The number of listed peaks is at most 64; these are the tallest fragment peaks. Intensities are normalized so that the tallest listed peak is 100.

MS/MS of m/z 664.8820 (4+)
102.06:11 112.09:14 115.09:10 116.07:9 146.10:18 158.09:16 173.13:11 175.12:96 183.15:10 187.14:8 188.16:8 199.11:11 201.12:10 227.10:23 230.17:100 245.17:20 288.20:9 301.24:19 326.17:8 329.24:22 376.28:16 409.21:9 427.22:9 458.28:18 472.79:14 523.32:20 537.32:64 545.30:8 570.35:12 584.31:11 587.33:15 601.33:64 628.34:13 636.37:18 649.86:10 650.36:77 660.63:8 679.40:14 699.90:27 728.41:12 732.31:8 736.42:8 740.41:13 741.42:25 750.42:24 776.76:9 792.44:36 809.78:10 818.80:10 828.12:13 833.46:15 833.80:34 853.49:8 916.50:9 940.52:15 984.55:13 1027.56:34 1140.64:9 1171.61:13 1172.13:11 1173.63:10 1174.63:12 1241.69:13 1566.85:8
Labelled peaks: 175.12 = y1, 601.33 = y5, 679.40 = y12++, 792.44 = y14++, 776.76 = y18+++, 329.24 = b1, 458.28 = b2, 587.33 = b3, 472.79 = b4++, 537.32 = b5++, 650.36 = b7++, 699.90 = b8++, 750.42 = b9++, 1241.69 = b18++, 158.09 = y1-NH3, 584.31 = y5-NH3, 740.41 = y6-NH3, 853.49 = y7-NH3, 940.52 = y8-NH3, 1027.56 = y9-NH3, 1140.64 = y10-NH3, 1566.85 = y14-NH3, 741.42 = b9-H2O++, 301.24 = a1, 173.13 = int(VT-CO), 199.11 = int(EP-CO), 201.12 = int(VT), 227.10 = int(EP), 326.17 = int(PEV), 427.22 = int(PEVT), 102.06 = immonium E, 112.09 = immonium R-NH3, 230.17 = tag ion
Sequence: [TMT6plex]-VEEK[TMT6plex]EPEVTISSIRPISER (confidence 0.99)
Modified residues: a TMT 6/10/11-plex tag on the N-terminus and a TMT 6/10/11-plex tag on K4 | Chemical formula: C110[13C]8H200N28[15N]2O38 | Mass error: +5.3 ppm | Intensity explained: 69% | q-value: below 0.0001 | Protein's organism: Mus musculus

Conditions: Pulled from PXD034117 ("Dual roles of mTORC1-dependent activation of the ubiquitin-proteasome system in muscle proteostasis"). The sample under study is from Mus musculus. The sample: material: skeletal muscle. Proteolytic enzyme: trypsin. The experiment used Q Exactive HF as its mass spectrometer.